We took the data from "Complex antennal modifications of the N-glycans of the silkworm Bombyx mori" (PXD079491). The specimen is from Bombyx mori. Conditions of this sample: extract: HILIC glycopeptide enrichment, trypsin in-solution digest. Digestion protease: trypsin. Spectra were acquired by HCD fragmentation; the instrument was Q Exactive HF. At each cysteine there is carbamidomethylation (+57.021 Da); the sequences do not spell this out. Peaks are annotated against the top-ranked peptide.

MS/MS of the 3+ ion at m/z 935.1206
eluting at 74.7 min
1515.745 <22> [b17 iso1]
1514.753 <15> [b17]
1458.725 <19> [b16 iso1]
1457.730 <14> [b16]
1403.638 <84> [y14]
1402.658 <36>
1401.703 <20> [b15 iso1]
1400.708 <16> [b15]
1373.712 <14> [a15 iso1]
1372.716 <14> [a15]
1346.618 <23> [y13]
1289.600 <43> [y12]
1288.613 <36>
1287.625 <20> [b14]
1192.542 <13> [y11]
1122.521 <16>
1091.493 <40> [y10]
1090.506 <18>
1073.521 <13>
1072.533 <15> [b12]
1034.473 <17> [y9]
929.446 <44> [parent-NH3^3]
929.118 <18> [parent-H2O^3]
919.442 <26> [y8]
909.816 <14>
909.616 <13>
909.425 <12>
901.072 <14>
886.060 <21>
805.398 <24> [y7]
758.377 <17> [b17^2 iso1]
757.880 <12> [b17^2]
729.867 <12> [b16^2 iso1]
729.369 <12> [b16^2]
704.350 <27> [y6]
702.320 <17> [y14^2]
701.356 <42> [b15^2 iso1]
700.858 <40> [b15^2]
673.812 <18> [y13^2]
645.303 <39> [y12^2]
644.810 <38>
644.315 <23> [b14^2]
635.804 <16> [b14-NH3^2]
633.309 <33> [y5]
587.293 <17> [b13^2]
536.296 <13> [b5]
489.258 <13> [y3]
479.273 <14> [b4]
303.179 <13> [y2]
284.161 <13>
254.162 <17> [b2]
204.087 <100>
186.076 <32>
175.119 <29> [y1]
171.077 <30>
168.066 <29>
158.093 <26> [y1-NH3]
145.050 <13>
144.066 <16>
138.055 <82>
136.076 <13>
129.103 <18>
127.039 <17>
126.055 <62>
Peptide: RPPQGPPGGGGNTNIGGPTGN[Deamidated]NTAGSWQR
Posterior probability: 90%
Also possible: RPPQGPPGGGGNTNIGGPTGNN[Deamidated]TAGSWQR, 5%
PTMs: deamidation on N21
Precursor error: +7.8 ppm
Cleavages seen: 19 of 28
Measured neutral mass: 2802.340 Da
Residues the ladder does not order: R1-P2, P3-Q4, P6-N12, G25-S26